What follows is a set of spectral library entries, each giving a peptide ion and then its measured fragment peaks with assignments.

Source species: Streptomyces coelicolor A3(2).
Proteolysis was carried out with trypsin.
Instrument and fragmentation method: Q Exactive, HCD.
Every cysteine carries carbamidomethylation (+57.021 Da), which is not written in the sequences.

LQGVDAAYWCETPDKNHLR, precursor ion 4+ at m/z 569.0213
(110.0708 10.3) <imm H>
(112.0863 6.3) <imm R-17>
(115.0536 6.4)
(117.0566 6.5)
(119.0484 13.1)
(129.1014 34.1) <internal-GV-28>
(130.0642 22.8)
(131.1169 16.3)
(132.0798 28.5)
(133.0421 10.9) <imm C(cam)>
(136.0747 99.0) <imm Y>
(142.0643 5.0)
(157.0958 8.1) <internal-GV>
(159.0756 7.5) <internal-DA-28>
(159.0903 100.0) <imm W>
(170.0586 12.9)
(175.1176 22.2) <y1>
(187.0697 13.5) <internal-DA>
(187.0854 8.8)
(191.0800 14.3)
(199.0520 4.8)
(199.0700 4.8)
(208.0924 4.7)
(213.0853 9.7) <internal-PD>
(225.1212 5.6) <b2-17>
(225.1693 10.4)
(240.1325 4.9)
(242.1480 12.5) <b2>
(252.1075 4.8) <internal-NH>
(258.1061 12.4) <internal-DAA>
(262.0834 11.7) <internal-CE-28>
(268.1270 5.3)
(272.1219 9.0) <internal-GVD>
(288.2003 11.2) <y2>
(290.0778 15.1) <internal-CE>
(299.1690 6.4) <b3>
(313.2319 5.1)
(322.1522 8.5) <internal-YW-28>
(347.1155 6.2) <internal-WC>
(350.1469 5.7) <internal-YW>
(368.1902 12.5)
(383.1527 11.4)
(385.2161 61.6)
(391.1248 11.1) <internal-CET>
(425.2592 10.4) <y3>
(428.2580 7.4)
(439.2257 6.1)
(440.2400 16.2) <y7^2+>
(454.1899 9.6)
(456.2529 85.7)
(490.7623 8.3) <y8^2+>
(524.3154 7.2)
(525.2255 5.0)
(539.3012 16.0) <y4>
(541.3416 93.9)
(626.7905 5.8) <y10-17^2+>
(635.2984 16.7) <y10^2+>
(667.3942 33.0) <y5>
(728.3369 7.8) <y11^2+>
(782.4204 8.9) <y6>
(879.4712 41.7) <y7>
(980.5184 13.0) <y8>
(1109.5587 8.0) <y9>
(1269.5952 5.0) <y10>
Posterior probability: 99%

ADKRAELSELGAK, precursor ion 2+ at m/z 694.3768
(105.3562 7.6)
(106.1941 9.7)
(110.0712 34.4)
(115.0207 15.2)
(120.0803 37.7)
(129.1013 100.0) <y1-18>
(129.5676 7.1)
(130.0857 49.7) <y1-17>
(147.1114 68.9) <y1>
(150.7939 6.7)
(155.1166 8.7)
(158.0914 14.9)
(159.1122 15.5)
(160.0410 8.3)
(173.1270 55.4)
(175.1178 34.3)
(178.0517 64.4)
(201.1225 16.8) <y2-17>
(210.0246 10.0)
(218.1482 29.2) <y2>
(226.0779 8.5)
(232.1398 12.3)
(275.1704 39.6) <y3>
(283.1371 10.2)
(330.1689 8.0)
(369.1990 13.8)
(388.2526 10.3) <y4>
(402.2343 13.7)
(448.0168 7.2)
(478.2554 37.5)
(486.7484 8.7)
(498.2395 14.6)
(542.2941 37.6) <b5>
(586.3003 11.9)
(601.3463 93.1) <y11^2+>
(628.8293 7.7)
(645.3129 11.7)
(685.8653 8.1) <parent-17^2+>
(723.3868 10.8)
(771.4285 33.5)
(845.4159 73.2)
(847.4080 10.9)
(917.4968 10.2) <y9>
(1001.5204 11.6)
Posterior probability: 99%

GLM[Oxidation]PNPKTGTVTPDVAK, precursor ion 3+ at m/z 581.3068
(107.8929 7.2)
(110.0713 11.1)
(115.0203 6.6)
(118.0315 6.6)
(120.0799 72.1)
(129.1013 86.4) <y1-18>
(130.0851 28.1) <y1-17>
(136.0746 9.2)
(139.0847 6.1)
(143.1169 100.0) <a2>
(147.1118 24.4) <y1>
(158.0920 7.0)
(159.1116 7.0) <y3^2+>
(165.0528 12.0)
(167.0799 9.0)
(171.1115 41.8) <b2>
(173.1270 6.7)
(175.1174 29.4)
(177.0532 11.5)
(178.0518 45.5)
(180.1000 7.6)
(197.2511 6.0)
(201.1219 11.2) <y2-17>
(205.0951 8.5)
(210.0237 25.4)
(212.0398 13.1)
(212.1008 25.5)
(213.0848 32.1)
(218.1478 13.2) <y2>
(226.1527 45.4)
(227.4199 6.4)
(254.1485 10.5) <b3-64>
(312.1512 9.0) <internal-PDV>
(318.1197 8.8)
(362.4301 7.1)
(448.2395 7.3)
(505.2492 34.6)
(529.2925 49.9) <y5>
(542.3119 8.3)
(555.2602 7.0)
(607.3235 11.0) <b12^2+>
(630.3372 8.7) <y6>
(652.3147 85.9)
(719.3340 9.1)
(739.4709 7.2)
(772.1409 7.9)
(887.4792 7.8) <y9>
(906.4610 9.4)
(988.5164 13.5) <y10>
(1213.6482 10.0) <y12>
Posterior probability: 98%